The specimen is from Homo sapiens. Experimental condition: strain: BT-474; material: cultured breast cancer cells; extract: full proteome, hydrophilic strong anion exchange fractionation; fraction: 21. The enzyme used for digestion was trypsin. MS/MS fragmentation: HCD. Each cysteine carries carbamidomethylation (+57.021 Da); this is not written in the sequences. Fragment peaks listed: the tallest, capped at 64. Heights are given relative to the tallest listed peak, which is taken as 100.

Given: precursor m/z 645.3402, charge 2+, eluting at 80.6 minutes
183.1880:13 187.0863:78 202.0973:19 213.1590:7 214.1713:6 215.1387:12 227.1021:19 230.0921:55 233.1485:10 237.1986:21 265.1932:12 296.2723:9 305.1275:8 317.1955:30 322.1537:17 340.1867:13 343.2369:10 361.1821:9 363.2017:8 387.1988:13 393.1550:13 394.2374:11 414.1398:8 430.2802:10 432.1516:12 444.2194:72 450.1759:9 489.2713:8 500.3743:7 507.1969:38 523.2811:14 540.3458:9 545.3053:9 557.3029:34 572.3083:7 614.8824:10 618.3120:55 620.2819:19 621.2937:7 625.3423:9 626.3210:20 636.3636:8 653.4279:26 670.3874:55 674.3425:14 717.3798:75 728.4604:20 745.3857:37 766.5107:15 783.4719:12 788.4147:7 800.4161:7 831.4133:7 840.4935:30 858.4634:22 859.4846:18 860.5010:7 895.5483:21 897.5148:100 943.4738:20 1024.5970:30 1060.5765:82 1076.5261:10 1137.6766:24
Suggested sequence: [+43.0058]-WYGGILLGPDR [very likely, 90%]
Mods: carbamylation on the N-terminus
Chemical formula: C60H88N16O16
Calculated mass: 1288.6564 Da
Precursor error: +7.3 ppm
Intensity explained: 40%
Bonds covered: 8 of 10
Protein match: Protein IMPACT (IMPACT, Q9P2X3)
Position in protein: 267-277
Observed mass: 1288.666 Da
Annotation:
387.1988: y3
444.2194: y4
557.3029: y5
670.3874: y6
783.4719: y7
840.4935: y8
897.5148: y9
1060.5765: y10
230.0921: b1
393.1550: b2
450.1759: b3
507.1969: b4
620.2819: b5
202.0973: a1